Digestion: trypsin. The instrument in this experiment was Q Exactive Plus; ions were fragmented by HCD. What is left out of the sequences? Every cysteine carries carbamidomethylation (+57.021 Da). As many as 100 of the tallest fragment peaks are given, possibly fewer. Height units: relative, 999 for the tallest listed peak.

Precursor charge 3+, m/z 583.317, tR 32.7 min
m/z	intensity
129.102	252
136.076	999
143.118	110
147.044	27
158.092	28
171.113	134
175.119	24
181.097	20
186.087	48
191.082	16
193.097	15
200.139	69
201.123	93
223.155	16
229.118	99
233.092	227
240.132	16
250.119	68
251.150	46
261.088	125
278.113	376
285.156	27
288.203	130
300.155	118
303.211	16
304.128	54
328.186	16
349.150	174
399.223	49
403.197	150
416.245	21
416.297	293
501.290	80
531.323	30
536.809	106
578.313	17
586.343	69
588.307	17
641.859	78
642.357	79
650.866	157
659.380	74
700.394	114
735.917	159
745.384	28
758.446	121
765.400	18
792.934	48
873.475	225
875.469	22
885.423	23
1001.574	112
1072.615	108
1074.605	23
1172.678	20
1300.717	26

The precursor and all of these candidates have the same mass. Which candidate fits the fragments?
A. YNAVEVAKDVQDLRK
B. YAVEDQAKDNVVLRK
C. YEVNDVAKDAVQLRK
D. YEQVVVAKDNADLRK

A fits best. Matched b and y ions by option: 19 for A, 3 for B, 3 for C and 4 for D.

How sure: confident, 99%
Fragment annotation:
- 303.211: y2
- 416.297: y3
- 531.323: y4
- 659.380: y5
- 758.446: y6
- 873.475: y7
- 1001.574: y8
- 501.290: y8++
- 1072.615: y9
- 536.809: y9++
- 586.343: y10++
- 1300.717: y11
- 650.866: y11++
- 700.394: y12++
- 735.917: y13++
- 792.934: y14++
- 278.113: b2
- 349.150: b3
- 875.469: b8
- 129.102: y1-H2O
- 200.139: y3-NH3++
- 642.357: y5-NH3
- 641.859: y11-H2O++
- 261.088: b2-NH3
- 250.119: a2
- 143.118: internal AV-CO
- 158.092: internal NA-CO
- 171.113: internal AV
- 186.087: internal NA
- 201.123: internal VE-CO
- 229.118: internal VE
- 285.156: internal NAV
- 300.155: internal AVE
- 328.186: internal VEV
- 399.223: internal AVEV
- 136.076: Y immonium